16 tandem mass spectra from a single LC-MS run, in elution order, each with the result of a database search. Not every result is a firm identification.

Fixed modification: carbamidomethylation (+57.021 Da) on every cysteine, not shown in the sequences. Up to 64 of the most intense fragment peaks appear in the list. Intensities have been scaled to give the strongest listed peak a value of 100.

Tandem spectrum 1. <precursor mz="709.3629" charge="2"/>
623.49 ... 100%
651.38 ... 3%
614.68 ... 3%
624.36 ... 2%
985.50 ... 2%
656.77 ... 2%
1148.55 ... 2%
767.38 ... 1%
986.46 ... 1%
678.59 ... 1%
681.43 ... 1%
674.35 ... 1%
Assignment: ATPPASNGAPNPAPR - 60%
Measured neutral mass: 1416.711 Da
Fragment matches: 623.49 y13^2, 651.38 y6, 767.38 b9

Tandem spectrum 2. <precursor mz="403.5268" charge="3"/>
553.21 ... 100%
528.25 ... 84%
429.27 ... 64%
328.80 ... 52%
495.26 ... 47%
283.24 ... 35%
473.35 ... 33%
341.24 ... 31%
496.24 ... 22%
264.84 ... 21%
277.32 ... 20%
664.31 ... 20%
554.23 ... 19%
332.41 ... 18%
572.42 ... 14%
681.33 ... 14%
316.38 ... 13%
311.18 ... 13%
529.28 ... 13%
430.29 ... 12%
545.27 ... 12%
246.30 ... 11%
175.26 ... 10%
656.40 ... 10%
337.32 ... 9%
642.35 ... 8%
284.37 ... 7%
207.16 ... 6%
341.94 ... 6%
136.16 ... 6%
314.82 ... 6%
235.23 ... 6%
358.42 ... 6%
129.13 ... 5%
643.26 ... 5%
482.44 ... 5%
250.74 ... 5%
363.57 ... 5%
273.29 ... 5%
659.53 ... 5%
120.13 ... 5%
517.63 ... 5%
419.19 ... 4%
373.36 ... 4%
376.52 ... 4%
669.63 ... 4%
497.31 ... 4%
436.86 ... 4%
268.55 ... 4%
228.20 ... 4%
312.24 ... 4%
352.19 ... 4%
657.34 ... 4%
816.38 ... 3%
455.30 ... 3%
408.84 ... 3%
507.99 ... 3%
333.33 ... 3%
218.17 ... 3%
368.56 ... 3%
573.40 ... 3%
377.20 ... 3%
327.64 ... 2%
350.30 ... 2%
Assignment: HAGYVQCFAR - 99%
Error: +2.4 ppm
Matched intensity: 63%
Protein: Interference hedgehog (ihog, Q9VM64)
Measured neutral mass: 1207.559 Da
Fragment matches: 553.21 y4, 528.25 b5, 429.27 b4, 328.80 b6^2, 473.35 b8-H2O^2, 341.24 y5^2, 264.84 b5^2, 277.32 y4^2, 664.31 y5-NH3, 554.23 y4+i, 681.33 y5, 529.28 b5+i, 430.29 b4+i, 246.30 y2, 175.26 y1, 656.40 b6, 136.16 Imm-Y, 482.44 b8^2, 120.13 Imm-F, 228.20 y2-H2O, 657.34 b6+i, 816.38 b7, 408.84 b7^2

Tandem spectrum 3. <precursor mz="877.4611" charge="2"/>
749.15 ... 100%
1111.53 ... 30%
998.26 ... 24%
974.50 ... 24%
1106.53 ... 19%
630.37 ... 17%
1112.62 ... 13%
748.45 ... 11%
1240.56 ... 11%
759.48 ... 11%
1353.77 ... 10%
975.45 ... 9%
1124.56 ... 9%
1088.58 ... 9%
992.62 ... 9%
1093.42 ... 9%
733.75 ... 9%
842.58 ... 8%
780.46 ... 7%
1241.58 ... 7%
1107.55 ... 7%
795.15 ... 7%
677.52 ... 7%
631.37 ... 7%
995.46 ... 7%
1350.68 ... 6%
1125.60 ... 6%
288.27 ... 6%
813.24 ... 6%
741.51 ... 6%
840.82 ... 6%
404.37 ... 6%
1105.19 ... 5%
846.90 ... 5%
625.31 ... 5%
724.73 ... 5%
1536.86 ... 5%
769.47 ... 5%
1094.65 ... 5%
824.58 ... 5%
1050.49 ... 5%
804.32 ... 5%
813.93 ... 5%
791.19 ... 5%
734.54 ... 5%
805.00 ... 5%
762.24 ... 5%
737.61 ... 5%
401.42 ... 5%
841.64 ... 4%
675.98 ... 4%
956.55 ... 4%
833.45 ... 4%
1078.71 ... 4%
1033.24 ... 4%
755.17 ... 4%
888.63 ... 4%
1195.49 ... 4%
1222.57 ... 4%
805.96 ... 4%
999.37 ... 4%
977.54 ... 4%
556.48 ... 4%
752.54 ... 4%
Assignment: TWLLEHSKEPESVAK - 99%
Error: +1.7 ppm
Matched intensity: 43%
Protein: Glucose-6-phosphate isomerase (Pgi, P52029)
Measured neutral mass: 1752.908 Da
Fragment matches: 1111.53 y10, 974.50 y9, 1106.53 b9-H2O, 630.37 y6, 1112.62 y10+i, 1240.56 y11, 759.48 y7, 1353.77 y12, 975.45 y9+i, 1124.56 b9, 733.75 y13^2, 780.46 b6, 1241.58 y11+i, 677.52 y12^2, 631.37 y6+i, 995.46 b8, 1350.68 b11, 1125.60 b9+i, 404.37 y4, 625.31 b5-H2O, 1536.86 b13, 956.55 y9-H2O, 1222.57 y11-H2O, 977.54 b8-H2O, 752.54 a6

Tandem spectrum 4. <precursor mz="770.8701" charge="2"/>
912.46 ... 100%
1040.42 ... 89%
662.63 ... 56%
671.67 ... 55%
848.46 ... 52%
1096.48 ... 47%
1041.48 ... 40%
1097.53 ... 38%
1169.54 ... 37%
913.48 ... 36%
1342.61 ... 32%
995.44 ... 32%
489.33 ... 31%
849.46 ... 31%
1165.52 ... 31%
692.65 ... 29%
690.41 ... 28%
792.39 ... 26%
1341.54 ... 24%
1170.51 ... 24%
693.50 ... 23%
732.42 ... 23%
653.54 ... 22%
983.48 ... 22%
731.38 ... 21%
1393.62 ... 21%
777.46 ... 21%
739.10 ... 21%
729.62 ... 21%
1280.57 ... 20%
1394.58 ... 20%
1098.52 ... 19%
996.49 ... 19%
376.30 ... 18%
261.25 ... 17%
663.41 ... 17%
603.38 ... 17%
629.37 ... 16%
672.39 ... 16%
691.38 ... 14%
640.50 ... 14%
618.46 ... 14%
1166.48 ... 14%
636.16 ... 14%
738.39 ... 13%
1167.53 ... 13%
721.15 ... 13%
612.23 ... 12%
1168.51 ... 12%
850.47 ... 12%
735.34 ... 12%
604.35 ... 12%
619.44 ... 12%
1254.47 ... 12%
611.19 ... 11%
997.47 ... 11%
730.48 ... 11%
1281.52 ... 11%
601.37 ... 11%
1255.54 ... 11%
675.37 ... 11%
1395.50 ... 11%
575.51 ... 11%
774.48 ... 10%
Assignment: GVSQEGAYPYIDNK - 99%
Error: +3.3 ppm
Matched intensity: 40%
Protein: RH39096p (CtsK2, A1ZAU4)
Measured neutral mass: 1539.726 Da
Fragment matches: 912.46 y7, 1040.42 y9, 1041.48 y9+i, 1169.54 y10, 913.48 y7+i, 489.33 y4, 1165.52 b11, 792.39 b8, 1170.51 y10+i, 732.42 y6-NH3, 983.48 y8, 731.38 y6-H2O, 1280.57 b12, 376.30 y3, 261.25 y2, 629.37 b7, 1166.48 b11+i, 612.23 b7-NH3, 611.19 b7-H2O, 1281.52 b12+i

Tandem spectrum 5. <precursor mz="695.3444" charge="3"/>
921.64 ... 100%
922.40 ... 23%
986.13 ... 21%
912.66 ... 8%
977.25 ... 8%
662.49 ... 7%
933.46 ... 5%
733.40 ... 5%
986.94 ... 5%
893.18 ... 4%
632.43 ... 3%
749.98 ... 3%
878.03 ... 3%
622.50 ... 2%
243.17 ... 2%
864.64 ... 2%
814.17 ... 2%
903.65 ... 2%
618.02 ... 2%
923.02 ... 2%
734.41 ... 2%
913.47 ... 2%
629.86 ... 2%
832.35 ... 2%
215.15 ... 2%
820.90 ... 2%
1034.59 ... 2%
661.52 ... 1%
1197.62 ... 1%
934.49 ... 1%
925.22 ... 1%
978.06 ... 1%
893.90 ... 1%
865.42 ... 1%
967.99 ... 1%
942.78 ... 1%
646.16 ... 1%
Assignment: IEGGTEYHYTTVTSEGIVK - 99%
Error: +0.2 ppm
Matched intensity: 68%
Measured neutral mass: 2083.011 Da
Fragment matches: 921.64 y17^2, 986.13 y18^2, 912.66 y17-H2O^2, 933.46 y9, 733.40 y7, 893.18 y16^2, 632.43 y6, 243.17 b2, 864.64 y15^2, 814.17 y14^2, 734.41 y7+i, 1034.59 y10, 1197.62 y11, 934.49 y9+i

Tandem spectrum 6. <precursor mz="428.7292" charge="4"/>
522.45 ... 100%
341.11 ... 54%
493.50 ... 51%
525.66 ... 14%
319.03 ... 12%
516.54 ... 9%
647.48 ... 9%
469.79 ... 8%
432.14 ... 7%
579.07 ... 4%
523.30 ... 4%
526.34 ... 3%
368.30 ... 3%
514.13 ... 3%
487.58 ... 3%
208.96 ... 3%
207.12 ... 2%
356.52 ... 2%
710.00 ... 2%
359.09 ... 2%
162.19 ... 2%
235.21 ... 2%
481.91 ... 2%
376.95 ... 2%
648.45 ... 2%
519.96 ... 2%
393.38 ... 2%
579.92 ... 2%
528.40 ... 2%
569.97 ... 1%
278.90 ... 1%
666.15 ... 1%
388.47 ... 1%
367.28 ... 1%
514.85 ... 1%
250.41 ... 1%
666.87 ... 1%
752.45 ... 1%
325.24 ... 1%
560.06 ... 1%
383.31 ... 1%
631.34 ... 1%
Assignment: FSAIHEFQNLHAVAK - 99%
Error: +2.0 ppm
Matched intensity: 58%
Protein: Glycogen [starch] synthase (Glys, Q9VFC8)
Measured neutral mass: 1710.888 Da
Fragment matches: 522.45 y14^3, 493.50 y13^3, 525.66 y5, 647.48 y11^2, 469.79 y12^3, 579.07 y10^2, 207.12 a2

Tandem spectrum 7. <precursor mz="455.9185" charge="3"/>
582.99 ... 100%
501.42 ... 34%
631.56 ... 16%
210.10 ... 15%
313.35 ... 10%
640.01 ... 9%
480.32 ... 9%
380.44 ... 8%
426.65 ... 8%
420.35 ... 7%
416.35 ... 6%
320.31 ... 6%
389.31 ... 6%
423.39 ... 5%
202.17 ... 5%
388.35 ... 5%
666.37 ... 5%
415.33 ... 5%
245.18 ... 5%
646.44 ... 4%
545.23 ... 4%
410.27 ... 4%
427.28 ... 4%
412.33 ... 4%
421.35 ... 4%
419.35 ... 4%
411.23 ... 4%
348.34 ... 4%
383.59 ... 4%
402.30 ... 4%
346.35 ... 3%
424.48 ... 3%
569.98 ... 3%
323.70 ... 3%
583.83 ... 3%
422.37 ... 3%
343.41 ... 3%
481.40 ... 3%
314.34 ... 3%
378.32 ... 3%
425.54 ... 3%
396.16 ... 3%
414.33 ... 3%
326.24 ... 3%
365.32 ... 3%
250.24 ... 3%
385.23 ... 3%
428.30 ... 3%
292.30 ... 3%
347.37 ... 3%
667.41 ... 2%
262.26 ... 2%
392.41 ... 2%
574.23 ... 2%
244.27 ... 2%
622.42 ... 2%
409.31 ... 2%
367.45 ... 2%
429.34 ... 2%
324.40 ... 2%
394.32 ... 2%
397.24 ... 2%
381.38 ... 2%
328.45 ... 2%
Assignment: SNYLELTELRK - 99%
Error: +2.7 ppm
Matched intensity: 42%
Protein: V-type proton ATPase subunit a (Vha100-2, Q9VE75)
Measured neutral mass: 1364.734 Da
Fragment matches: 582.99 y9^2, 501.42 y8^2, 640.01 y10^2, 380.44 y6^2, 416.35 y3, 202.17 b2, 646.44 y5

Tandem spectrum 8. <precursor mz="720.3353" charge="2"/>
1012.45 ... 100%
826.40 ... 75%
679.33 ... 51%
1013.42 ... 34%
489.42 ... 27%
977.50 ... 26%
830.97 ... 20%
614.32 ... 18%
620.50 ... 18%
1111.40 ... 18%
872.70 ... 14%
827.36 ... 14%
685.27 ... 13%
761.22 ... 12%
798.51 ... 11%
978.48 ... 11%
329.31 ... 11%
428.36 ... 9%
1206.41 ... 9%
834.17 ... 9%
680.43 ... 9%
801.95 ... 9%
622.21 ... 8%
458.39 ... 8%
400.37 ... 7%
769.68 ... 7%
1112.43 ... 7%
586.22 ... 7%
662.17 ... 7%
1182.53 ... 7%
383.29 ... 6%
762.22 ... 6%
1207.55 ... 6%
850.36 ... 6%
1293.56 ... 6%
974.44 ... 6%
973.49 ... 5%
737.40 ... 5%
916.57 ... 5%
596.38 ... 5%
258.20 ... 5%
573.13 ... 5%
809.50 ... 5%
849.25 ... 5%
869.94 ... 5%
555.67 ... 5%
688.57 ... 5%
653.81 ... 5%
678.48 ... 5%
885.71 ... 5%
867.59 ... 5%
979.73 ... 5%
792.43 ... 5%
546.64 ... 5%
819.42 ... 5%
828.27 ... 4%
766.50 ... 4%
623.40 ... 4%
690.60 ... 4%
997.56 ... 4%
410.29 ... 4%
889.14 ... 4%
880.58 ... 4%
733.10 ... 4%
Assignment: AGEAVWFGCEVSK - 99%
Error: +0.7 ppm
Matched intensity: 59%
Protein: Bleomycin hydrolase (Dmel\CG1440, X2JEJ0)
Measured neutral mass: 1438.656 Da
Fragment matches: 1012.45 y8, 826.40 y7, 679.33 y6, 1013.42 y8+i, 614.32 b6, 1111.40 y9, 827.36 y7+i, 685.27 y12^2, 761.22 b7, 329.31 b4, 428.36 b5, 1206.41 b11, 680.43 y6+i, 622.21 y5, 400.37 a5, 1112.43 y9+i, 1182.53 y10, 762.22 b7+i, 1207.55 b11+i, 596.38 b6-H2O, 258.20 b3, 809.50 y7-NH3, 623.40 y5+i, 410.29 b5-H2O

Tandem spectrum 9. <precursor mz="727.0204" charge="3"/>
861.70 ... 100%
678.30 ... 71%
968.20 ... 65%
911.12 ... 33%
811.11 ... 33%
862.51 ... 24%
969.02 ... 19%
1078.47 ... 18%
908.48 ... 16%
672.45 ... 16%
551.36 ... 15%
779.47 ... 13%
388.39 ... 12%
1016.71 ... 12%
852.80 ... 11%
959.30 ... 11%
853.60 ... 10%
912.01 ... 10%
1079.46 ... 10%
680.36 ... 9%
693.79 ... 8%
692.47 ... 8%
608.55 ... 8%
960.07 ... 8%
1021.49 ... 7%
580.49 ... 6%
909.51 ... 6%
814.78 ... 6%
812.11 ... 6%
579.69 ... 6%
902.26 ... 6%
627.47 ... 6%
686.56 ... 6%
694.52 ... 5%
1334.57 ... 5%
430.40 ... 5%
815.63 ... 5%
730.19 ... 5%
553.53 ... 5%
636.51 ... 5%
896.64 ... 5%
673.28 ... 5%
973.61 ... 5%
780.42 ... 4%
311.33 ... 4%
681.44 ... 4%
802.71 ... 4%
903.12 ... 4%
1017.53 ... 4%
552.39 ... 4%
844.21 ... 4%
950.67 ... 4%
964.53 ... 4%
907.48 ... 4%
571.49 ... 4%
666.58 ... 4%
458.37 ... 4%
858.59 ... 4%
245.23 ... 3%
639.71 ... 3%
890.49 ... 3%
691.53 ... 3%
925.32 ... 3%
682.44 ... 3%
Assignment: FPNVTYAGNHGLEVEYPSGK - 99%
Error: +0.5 ppm
Matched intensity: 67%
Protein: Trehalose 6-phosphate phosphatase (Tppl, Q9VM18)
Measured neutral mass: 2178.039 Da
Fragment matches: 861.70 y16^2, 678.30 y19^3, 968.20 y18^2, 911.12 y17^2, 811.11 y15^2, 1078.47 y10, 908.48 y8, 551.36 y5, 779.47 y7, 388.39 y4, 1016.71 y19^2, 959.30 y18-H2O^2 or y18-NH3^2, 1079.46 y10+i, 680.36 y6, 693.79 y13^2, 608.55 y11^2, 1021.49 y9, 909.51 y8+i, 636.51 b12^2, 896.64 b16^2, 780.42 y7+i, 681.44 y6+i, 552.39 y5+i, 964.53 b9, 458.37 b4, 245.23 b2, 890.49 y8-H2O

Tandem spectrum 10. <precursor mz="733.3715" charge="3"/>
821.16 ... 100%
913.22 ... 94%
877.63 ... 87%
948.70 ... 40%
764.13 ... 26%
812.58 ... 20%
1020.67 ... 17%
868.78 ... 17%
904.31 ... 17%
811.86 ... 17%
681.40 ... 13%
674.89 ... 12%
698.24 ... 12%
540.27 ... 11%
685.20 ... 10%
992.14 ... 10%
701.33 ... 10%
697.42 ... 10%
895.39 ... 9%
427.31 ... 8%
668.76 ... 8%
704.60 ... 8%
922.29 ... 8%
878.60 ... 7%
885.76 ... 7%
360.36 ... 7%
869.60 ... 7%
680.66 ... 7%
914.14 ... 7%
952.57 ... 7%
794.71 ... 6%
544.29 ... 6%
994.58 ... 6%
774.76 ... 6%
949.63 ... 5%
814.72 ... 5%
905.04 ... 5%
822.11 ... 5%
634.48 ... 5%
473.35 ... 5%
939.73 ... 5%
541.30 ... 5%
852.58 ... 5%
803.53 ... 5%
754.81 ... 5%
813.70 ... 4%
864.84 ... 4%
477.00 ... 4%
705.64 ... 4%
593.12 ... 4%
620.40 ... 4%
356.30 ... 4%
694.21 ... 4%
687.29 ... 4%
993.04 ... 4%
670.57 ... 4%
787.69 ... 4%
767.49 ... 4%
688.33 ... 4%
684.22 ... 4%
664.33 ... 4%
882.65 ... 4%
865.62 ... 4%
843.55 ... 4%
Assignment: GTGSAALNTGTWESAIHAIANR - 99%
Error: +2.3 ppm
Matched intensity: 60%
Protein: RH49330p (Sccpdh2, Q9VG81)
Measured neutral mass: 2197.093 Da
Fragment matches: 821.16 y15^2, 913.22 y17^2, 877.63 y16^2, 948.70 y18^2, 764.13 y14^2, 1020.67 y20^2, 811.86 y15-H2O^2, 681.40 y6, 540.27 b7-H2O, 685.20 y12^2, 992.14 y19^2, 427.31 b6-H2O, 952.57 y9, 544.29 y5, 634.48 y11^2, 473.35 y4, 541.30 b7-H2O+i

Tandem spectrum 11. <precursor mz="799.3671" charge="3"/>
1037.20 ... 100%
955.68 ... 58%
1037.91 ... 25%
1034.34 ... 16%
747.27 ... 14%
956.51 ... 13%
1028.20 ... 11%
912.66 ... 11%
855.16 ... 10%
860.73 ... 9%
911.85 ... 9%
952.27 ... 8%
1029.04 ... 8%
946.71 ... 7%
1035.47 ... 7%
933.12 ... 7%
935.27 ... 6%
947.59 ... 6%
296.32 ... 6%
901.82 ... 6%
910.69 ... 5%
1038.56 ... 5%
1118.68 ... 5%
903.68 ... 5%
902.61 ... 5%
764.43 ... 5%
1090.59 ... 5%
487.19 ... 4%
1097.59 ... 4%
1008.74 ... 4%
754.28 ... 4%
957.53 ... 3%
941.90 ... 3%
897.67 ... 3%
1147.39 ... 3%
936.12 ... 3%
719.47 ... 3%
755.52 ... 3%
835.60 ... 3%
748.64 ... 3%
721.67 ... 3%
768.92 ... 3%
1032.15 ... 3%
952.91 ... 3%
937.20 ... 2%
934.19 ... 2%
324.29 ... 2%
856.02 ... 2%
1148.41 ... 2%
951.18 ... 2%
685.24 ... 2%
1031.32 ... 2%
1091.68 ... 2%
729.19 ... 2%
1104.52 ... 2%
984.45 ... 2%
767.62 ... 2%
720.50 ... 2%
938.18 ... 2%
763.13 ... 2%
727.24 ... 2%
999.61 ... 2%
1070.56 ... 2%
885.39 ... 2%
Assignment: CYYSNTDAIIYVVDSADRDR - 90%
Error: +1.8 ppm
Matched intensity: 46%
Protein: ADP-ribosylation factor-like protein 1 (Arl1, P25160)
Measured neutral mass: 2395.079 Da
Fragment matches: 1037.20 y18^2, 955.68 y17^2, 747.27 y13^2, 1028.20 y18-H2O^2, 855.16 y15^2, 911.85 y16^2, 1118.68 y19^2, 487.19 b3, 719.47 y6, 324.29 b2

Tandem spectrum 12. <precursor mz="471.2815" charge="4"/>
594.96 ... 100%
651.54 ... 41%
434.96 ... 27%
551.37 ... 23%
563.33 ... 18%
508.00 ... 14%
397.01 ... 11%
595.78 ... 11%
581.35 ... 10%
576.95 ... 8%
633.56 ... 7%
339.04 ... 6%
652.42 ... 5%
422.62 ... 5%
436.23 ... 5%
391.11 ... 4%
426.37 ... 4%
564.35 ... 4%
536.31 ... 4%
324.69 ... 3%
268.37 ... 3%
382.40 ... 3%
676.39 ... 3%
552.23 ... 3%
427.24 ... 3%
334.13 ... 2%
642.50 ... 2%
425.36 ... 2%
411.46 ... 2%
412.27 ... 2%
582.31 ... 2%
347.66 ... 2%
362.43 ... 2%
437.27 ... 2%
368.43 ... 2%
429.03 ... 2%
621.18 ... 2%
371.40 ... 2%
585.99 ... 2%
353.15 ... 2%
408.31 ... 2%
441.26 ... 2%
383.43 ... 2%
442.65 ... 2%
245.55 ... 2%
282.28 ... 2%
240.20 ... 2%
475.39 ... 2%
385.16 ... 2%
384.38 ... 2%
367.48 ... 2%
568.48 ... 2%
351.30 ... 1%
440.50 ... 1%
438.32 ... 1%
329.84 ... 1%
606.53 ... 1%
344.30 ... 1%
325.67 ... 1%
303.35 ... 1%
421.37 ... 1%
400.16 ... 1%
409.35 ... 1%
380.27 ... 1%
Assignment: EKPIIISSIAELLGDRK - 90%
Error: +1.8 ppm
Matched intensity: 63%
Protein: Apolipophorins (apolpp, Q9V496)
Measured neutral mass: 1881.097 Da
Fragment matches: 594.96 y11^2, 651.54 y12^2, 434.96 b8^2, 551.37 y10^2, 563.33 b5-H2O, 508.00 y9^2, 397.01 y11^3, 581.35 b5, 676.39 b6-H2O, 582.31 b5+i

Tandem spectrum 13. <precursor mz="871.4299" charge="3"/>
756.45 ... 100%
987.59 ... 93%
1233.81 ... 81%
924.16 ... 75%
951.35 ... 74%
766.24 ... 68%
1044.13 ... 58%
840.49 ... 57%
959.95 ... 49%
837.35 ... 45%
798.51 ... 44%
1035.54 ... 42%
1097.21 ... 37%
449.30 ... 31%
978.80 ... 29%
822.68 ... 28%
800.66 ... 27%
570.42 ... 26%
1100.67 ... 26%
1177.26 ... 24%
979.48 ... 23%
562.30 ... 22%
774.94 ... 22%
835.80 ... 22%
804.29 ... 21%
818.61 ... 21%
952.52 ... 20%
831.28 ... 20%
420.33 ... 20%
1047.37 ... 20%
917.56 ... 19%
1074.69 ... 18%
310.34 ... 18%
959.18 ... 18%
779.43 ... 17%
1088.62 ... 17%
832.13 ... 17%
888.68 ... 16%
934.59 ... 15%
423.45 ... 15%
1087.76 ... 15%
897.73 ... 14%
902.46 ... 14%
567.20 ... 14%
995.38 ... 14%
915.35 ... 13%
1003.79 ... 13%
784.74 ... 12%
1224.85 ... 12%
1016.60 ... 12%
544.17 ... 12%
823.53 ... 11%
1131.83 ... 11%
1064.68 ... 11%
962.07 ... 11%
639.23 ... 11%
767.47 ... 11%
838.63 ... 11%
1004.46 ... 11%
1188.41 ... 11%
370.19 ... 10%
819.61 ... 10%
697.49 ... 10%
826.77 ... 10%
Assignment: DSPLLIGLAAHEEDSLNACSVCLK - 99%
Error: +2.2 ppm
Matched intensity: 47%
Protein: RE62495p (SmydA-9, Q8SYH2)
Measured neutral mass: 2611.268 Da
Fragment matches: 987.59 y18^2, 1233.81 b23^2, 924.16 b18^2, 951.35 y8, 766.24 y6, 1044.13 y19^2, 837.35 y7, 1097.21 b21^2, 1100.67 y20^2, 1177.26 b22^2, 774.94 b15^2, 804.29 y22^3, 952.52 y8+i, 831.28 y14^2 or b16^2, 420.33 y3, 1047.37 b20^2 or y9-NH3, 959.18 y17^2, 1088.62 b11, 888.68 b17^2, 902.46 y16^2, 1003.79 b19^2, 639.23 b6

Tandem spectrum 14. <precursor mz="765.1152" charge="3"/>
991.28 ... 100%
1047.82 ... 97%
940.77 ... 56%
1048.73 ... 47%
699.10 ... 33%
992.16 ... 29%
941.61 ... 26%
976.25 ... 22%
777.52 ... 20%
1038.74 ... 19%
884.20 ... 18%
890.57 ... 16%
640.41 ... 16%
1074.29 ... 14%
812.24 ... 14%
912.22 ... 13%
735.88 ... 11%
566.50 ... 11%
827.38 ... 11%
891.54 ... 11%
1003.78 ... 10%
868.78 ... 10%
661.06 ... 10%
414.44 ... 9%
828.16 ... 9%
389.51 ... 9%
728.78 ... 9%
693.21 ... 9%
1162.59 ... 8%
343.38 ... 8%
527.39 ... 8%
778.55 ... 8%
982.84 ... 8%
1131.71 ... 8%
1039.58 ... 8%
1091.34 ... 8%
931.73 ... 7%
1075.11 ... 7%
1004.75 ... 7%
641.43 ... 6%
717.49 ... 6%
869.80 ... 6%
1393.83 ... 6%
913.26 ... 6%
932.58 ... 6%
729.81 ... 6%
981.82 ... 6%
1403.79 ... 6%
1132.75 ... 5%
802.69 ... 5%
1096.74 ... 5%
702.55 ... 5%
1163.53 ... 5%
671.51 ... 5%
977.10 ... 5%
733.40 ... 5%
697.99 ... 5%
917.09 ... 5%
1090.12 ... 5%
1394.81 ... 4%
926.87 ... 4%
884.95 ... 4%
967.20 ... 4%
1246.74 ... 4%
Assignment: AQLTGSITKFDGALIHLIAPVK - 99%
Error: +1.4 ppm
Matched intensity: 70%
Measured neutral mass: 2292.324 Da
Fragment matches: 991.28 y19^2, 1047.82 y20^2, 940.77 y18^2 or b18^2, 699.10 y20^3, 976.25 b19^2, 777.52 y7, 1038.74 y20-H2O^2, 884.20 b17^2, 890.57 y8, 640.41 y6, 1074.29 b21^2, 812.24 y15^2, 912.22 y17^2, 566.50 y11^2, 827.38 b16^2, 891.54 y8+i, 1003.78 y9, 868.78 y16^2, 414.44 y4 or b4, 389.51 y7^2, 1162.59 b11, 343.38 y3, 527.39 y5, 778.55 y7+i, 1131.71 y11, 1004.75 y9+i, 641.43 y6+i, 1393.83 y13, 1403.79 b14, 1132.75 y11+i, 702.55 b14^2, 1163.53 b11+i, 671.51 b7, 1394.81 y13+i, 967.20 b19-H2O^2, 1246.74 y12

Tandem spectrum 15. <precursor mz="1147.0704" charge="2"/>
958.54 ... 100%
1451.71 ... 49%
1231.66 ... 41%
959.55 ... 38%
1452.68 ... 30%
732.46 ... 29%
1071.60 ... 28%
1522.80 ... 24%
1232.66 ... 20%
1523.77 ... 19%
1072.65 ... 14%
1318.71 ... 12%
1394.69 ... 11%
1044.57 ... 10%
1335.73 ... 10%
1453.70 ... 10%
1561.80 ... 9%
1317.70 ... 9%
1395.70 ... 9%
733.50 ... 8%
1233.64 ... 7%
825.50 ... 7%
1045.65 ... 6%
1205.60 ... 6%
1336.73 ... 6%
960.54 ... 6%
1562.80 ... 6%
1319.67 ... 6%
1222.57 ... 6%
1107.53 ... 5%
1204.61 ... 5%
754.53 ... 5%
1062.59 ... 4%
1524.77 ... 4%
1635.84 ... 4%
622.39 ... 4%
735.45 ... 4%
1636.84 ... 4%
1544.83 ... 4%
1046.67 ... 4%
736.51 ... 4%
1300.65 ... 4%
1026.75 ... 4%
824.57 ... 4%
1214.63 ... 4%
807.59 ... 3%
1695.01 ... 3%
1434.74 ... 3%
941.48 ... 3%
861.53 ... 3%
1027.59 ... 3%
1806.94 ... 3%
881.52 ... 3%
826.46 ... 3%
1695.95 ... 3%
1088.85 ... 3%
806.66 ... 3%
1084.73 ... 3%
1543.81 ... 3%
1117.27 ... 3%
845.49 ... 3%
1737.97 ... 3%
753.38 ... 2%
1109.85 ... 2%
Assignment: SILENTLAGYCLPEPFNAQR - 99%
Error: +2.3 ppm
Matched intensity: 85%
Protein: Acetyl-CoA carboxylase, isoform A (Acc, A1Z784)
Measured neutral mass: 2292.126 Da
Fragment matches: 958.54 y8, 1451.71 y12, 1231.66 y10, 959.55 y8+i, 1452.68 y12+i, 732.46 y6, 1071.60 y9, 1522.80 y13, 1232.66 y10+i, 1523.77 y13+i, 1072.65 y9+i, 1318.71 b12-NH3, 1394.69 y11, 1044.57 b10-H2O, 1335.73 b12, 1561.80 b14, 1317.70 b12-H2O, 1395.70 y11+i, 733.50 y6+i, 825.50 b8-NH3, 1205.60 b11-NH3, 1336.73 b12+i, 1562.80 b14+i, 1319.67 b12-NH3+i, 1222.57 b11, 1204.61 b11-H2O, 754.53 b7-NH3, 1062.59 b10, 1635.84 y14, 1636.84 y14+i, 1544.83 b14-NH3, 824.57 b8-H2O, 1214.63 y10-NH3, 1434.74 y12-NH3, 941.48 y8-NH3, 861.53 y7, 881.52 b9-H2O, 826.46 b8-NH3+i, 1543.81 b14-H2O

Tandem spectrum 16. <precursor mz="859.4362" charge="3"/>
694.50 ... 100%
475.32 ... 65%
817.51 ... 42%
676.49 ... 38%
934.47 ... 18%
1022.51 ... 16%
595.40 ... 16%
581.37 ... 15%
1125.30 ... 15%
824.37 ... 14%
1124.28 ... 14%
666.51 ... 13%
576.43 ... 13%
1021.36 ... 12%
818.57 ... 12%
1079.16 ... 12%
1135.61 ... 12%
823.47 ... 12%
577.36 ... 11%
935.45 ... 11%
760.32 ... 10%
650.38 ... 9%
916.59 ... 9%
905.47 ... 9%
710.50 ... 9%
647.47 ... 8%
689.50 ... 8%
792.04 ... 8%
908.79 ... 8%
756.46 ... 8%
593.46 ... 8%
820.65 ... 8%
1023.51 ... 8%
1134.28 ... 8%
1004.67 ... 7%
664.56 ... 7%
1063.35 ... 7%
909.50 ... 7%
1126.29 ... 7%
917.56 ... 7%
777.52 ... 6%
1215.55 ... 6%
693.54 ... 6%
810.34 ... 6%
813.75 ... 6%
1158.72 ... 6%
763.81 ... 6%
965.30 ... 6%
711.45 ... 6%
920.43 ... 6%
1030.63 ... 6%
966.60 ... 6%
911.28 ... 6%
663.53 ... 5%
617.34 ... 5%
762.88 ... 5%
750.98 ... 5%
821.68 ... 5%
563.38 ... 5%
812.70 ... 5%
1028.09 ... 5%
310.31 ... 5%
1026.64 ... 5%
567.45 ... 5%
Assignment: NSQPSEICFNQLELVGLNICIK - 90%
Error: +3.6 ppm
Matched intensity: 22%
Measured neutral mass: 2575.287 Da
Fragment matches: 817.51 y7, 1022.51 b18^2, 1124.28 y19^2, 818.57 y7+i, 1079.16 b19^2, 760.32 y6, 916.59 y8, 647.47 y5, 908.79 b16^2, 756.46 b7, 1063.35 b9, 917.56 y8+i, 1158.72 y10, 911.28 y15^2

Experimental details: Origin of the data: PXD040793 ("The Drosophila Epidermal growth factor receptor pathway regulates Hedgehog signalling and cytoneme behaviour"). Sample origin: Drosophila melanogaster. Sample details: material: whole larvae; genotype: act-Gal4, Gal80ts > UAS-Ihog-RFP; treatment: RFP-Trap pull-down of Ihog-RFP; time: 18 h transgene expression; extract: RFP-Trap immunoprecipitate. Digestion: trypsin. Instrument: LTQ Orbitrap Velos; fragmentation: CID. Fragments were measured at unit resolution, so match them within 0.5 m/z.